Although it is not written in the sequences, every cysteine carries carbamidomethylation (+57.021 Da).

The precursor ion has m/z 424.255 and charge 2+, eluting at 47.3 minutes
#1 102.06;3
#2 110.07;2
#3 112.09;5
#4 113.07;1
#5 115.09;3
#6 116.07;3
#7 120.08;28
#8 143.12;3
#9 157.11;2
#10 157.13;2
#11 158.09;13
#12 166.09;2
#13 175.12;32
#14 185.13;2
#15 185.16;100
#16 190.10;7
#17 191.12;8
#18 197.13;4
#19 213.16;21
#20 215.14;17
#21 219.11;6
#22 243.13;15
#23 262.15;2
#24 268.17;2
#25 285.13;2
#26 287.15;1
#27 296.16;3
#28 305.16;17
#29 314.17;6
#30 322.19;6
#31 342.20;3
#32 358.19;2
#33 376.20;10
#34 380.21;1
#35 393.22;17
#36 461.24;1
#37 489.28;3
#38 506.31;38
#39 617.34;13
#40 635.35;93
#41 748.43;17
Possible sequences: {"VIELAFR": "99%"}
Formula: C40H66N10O10
Calculated monoisotopic mass: 846.4963 Da
Share of listed intensity explained: 93%
Cleavages seen: 6 of 6
From protein: Phycobiliprotein ApcE (apcE, P28035)
Location: 348-354
Organism: Synechococcus sp.
Ion assignments:
- 175.12: y(1)
- 322.19: y(2)
- 393.22: y(3)
- 506.31: y(4)
- 635.35: y(5)
- 748.43: y(6)
- 213.16: b(2)
- 342.20: b(3)
- 157.11: y(1)-H2O
- 158.09: y(1)-NH3
- 305.16: y(2)-NH3
- 376.20: y(3)-NH3
- 489.28: y(4)-NH3
- 617.34: y(5)-H2O
- 185.16: a(2)
- 157.13: internal-LA-CO
- 185.13: internal-LA
- 191.12: internal-AF-CO
- 215.14: internal-IE-CO
- 219.11: internal-AF
- 243.13: internal-IE
- 296.16: internal-ELA-H2O
- 314.17: internal-ELA
- 461.24: internal-ELAF
- 102.06: immonium E
- 112.09: immonium R-NH3
- 120.08: immonium F

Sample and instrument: The sample was sourced from Synechococcus elongatus PCC 7942 = FACHB-805. Sample conditions: strain: PCC 7942; material: isolated thylakoid membranes; genotype: wild type; medium: BG11; treatment: growth light (40 µmol photons m-2 s-1); time: 14 days. Proteolysis was carried out with trypsin. Which instrument? Q Exactive.